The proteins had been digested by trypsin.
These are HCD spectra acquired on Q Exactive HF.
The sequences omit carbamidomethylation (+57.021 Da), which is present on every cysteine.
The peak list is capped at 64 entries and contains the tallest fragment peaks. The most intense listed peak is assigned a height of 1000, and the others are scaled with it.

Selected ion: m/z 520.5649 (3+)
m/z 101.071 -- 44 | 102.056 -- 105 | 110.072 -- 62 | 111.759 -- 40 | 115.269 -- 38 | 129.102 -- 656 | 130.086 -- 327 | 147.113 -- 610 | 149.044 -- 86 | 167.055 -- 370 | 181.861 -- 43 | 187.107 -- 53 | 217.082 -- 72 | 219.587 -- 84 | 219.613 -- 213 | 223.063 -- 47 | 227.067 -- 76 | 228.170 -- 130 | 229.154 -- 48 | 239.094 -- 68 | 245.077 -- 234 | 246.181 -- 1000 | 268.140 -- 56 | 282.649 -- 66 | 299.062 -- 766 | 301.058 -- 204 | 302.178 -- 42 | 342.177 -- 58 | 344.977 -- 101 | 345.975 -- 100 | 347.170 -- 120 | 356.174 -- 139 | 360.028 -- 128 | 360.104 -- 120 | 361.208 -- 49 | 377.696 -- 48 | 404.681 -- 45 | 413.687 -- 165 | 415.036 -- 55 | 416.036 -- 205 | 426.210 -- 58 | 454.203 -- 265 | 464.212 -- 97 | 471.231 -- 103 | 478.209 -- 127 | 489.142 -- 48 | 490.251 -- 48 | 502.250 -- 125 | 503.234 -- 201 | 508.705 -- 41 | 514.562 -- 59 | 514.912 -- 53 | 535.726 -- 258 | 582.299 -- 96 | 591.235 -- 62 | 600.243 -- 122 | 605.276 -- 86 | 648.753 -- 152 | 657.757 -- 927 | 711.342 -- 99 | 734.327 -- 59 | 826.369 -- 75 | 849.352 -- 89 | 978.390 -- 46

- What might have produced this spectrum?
  [-17.0265]-QRGEKEDEDEDVK (0.99)

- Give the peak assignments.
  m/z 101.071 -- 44 [immonium Q] | 102.056 -- 105 [immonium E] | 110.072 -- 62 [?] | 111.759 -- 40 [?] | 115.269 -- 38 [?] | 129.102 -- 656 [y1-18] | 130.086 -- 327 [y1-17] | 147.113 -- 610 [y1] | 149.044 -- 86 [?] | 167.055 -- 370 [?] | 181.861 -- 43 [?] | 187.107 -- 53 [?] | 217.082 -- 72 [internal ED-28] | 219.587 -- 84 [?] | 219.613 -- 213 [?] | 223.063 -- 47 [?] | 227.067 -- 76 [internal ED-18] | 228.170 -- 130 [y2-18] | 229.154 -- 48 [y2-17] | 239.094 -- 68 [?] | 245.077 -- 234 [internal ED] | 246.181 -- 1000 [y2] | 268.140 -- 56 [b2] | 282.649 -- 66 [b5-18^2+] | 299.062 -- 766 [?] | 301.058 -- 204 [?] | 302.178 -- 42 [?] | 342.177 -- 58 [?] | 344.977 -- 101 [?] | 345.975 -- 100 [?] | 347.170 -- 120 [b6-18^2+] | 356.174 -- 139 [b6^2+] | 360.028 -- 128 [?] | 360.104 -- 120 [internal DED] | 361.208 -- 49 [y3] | 377.696 -- 48 [?] | 404.681 -- 45 [b7-18^2+] | 413.687 -- 165 [b7^2+] | 415.036 -- 55 [?] | 416.036 -- 205 [?] | 426.210 -- 58 [a4] | 454.203 -- 265 [b4] | 464.212 -- 97 [?] | 471.231 -- 103 [?] | 478.209 -- 127 [b8^2+] | 489.142 -- 48 [?] | 490.251 -- 48 [y4] | 502.250 -- 125 [?] | 503.234 -- 201 [?] | 508.705 -- 41 [?] | 514.562 -- 59 [precursor-18^3+] | 514.912 -- 53 [?] | 535.726 -- 258 [b9^2+] | 582.299 -- 96 [b5] | 591.235 -- 62 [b10-18^2+] | 600.243 -- 122 [b10^2+] | 605.276 -- 86 [y5] | 648.753 -- 152 [b11-18^2+] | 657.757 -- 927 [b11^2+] | 711.342 -- 99 [b6] | 734.327 -- 59 [y6] | 826.369 -- 75 [b7] | 849.352 -- 89 [y7] | 978.390 -- 46 [y8]